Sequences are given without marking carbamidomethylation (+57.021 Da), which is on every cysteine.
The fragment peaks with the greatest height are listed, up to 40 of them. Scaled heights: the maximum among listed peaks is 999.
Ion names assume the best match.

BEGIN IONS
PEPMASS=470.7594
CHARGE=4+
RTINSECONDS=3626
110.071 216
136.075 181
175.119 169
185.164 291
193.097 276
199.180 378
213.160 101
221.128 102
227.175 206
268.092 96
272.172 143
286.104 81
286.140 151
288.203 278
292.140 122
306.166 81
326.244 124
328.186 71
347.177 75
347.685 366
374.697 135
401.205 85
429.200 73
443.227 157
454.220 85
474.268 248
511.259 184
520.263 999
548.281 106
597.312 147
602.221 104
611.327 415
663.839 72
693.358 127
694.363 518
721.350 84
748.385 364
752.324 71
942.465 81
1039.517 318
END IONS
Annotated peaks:
  175.119 y1+ +R
  288.203 y2+ +I
  474.268 y4+ +GE
  611.327 y5+ +H
  306.166 y5++
  748.385 y6+ +H
  374.697 y6++
  443.227 y7++ +H
  942.465 y8+ +G
  1039.517 y9+ +P
  520.263 y9++
  347.177 y9+++
  663.839 y12++ +TSV
  721.350 y13++ +D
  227.175 b2+ +II
  326.244 b3+ +V
  511.259 y9-H2O++
  199.180 a2+
  185.164 internal-IV-CO
  213.160 internal-IV
  292.140 internal-PGH
  328.186 internal-VLD
  429.200 internal-PGHH
  110.071 immonium H
Likeliest peptide: IIVLDTSVPGHHHGEIR
Confidence in the match: near certain
Modified residues: none | Formula: C83H134N26O24 | Theoretical neutral mass: 1879.0064 Da | Explained intensity: 67% | Source protein: cAMP/cGMP dual specificity phosphodiesterase Rv0805 (Rv0805, P9WP65) | Organism: Mycobacterium tuberculosis

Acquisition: Biological source: Mycobacterium tuberculosis H37Rv. The proteins had been digested by trypsin. Spectrometer: Orbitrap Eclipse.